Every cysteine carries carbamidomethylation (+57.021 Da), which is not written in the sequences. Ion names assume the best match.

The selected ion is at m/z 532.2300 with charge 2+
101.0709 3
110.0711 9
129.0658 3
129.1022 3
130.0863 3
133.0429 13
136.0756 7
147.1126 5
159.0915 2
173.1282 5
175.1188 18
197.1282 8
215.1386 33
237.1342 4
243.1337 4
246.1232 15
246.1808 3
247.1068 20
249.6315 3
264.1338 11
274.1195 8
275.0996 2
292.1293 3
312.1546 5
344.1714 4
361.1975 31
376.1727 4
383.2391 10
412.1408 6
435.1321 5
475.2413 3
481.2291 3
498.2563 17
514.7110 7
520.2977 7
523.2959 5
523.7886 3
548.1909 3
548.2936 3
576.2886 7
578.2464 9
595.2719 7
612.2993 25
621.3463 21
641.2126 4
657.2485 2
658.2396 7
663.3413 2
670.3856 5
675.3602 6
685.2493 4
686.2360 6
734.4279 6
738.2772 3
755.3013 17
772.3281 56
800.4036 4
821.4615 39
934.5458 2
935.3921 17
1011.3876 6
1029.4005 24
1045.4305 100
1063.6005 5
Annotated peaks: y5 = 772.3281, y2 = 361.1975, y4 = 612.2993, y1 = 175.1188, y3 = 498.2563, y6 = 935.3921, y5-NH3 = 755.3013, immonium C(cam) = 133.0429, a2 = 264.1338, immonium H = 110.0711, b2-H2O = 274.1195, immonium Y = 136.0756, y4-NH3 = 595.2719, b5-NH3 = 686.2360, int. CNH = 412.1408, b3-NH3 = 435.1321, y2-NH3 = 344.1714, b5-H2O = 685.2493, a1 = 101.0709, y3-NH3 = 481.2291, b2 = 292.1293, b4-H2O = 548.1909, immonium W = 159.0915, b2-NH3 = 275.0996
Candidate peptides: {"QYCNHWR": 0.99}
Mods: only the fixed ones | Calculated monoisotopic mass: 1062.4454 Da | Error: +0.1 ppm | Explained intensity: 41% | Residues whose order the peaks leave open: none

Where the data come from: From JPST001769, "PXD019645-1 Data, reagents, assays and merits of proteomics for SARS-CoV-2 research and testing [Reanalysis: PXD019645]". The proteins were cleaved with trypsin. The instrument used was Orbitrap Fusion Lumos.